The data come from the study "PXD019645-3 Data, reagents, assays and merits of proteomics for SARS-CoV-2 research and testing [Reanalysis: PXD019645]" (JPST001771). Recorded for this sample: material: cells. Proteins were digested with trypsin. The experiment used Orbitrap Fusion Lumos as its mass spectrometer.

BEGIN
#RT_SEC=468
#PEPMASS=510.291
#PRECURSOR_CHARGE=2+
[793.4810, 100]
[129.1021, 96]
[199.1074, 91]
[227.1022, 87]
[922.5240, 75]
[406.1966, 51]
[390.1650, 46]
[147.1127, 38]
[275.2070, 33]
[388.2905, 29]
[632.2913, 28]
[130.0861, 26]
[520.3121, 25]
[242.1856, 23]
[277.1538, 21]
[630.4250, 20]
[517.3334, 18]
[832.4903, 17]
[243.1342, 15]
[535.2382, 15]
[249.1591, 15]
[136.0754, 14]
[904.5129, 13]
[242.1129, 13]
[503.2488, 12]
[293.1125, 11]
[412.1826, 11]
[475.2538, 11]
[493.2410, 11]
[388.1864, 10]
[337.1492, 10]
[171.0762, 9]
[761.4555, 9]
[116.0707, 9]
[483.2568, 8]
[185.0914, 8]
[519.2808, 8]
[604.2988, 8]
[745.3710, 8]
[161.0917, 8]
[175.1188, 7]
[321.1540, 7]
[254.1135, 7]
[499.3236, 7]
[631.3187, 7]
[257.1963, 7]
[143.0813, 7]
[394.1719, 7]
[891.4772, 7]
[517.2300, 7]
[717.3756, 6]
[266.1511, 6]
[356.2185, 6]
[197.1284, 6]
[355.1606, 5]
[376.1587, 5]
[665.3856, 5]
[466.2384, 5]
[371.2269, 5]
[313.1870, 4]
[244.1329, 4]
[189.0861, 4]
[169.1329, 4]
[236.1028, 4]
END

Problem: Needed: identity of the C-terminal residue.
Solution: Residue: lysine (K).

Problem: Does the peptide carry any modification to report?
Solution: None to report.

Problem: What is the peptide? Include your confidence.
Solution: SASKEELKK - 95%

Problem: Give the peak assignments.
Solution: [(129.1021, "y1-18"), (130.0861, "y1-17"), (147.1127, "y1"), (257.1963, "y2-18"), (275.2070, "y2"), (388.2905, "y3"), (475.2538, "a5"), (499.3236, "y4-18"), (503.2488, "b5"), (517.3334, "y4"), (632.2913, "b6"), (717.3756, "a7"), (745.3710, "b7")]

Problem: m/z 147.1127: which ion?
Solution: At m/z 147.1127: y1, corresponding to the last residue (K), charge 1+.

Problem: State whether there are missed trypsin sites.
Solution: Cleavage was missed after K4 and K8, for a total of 2.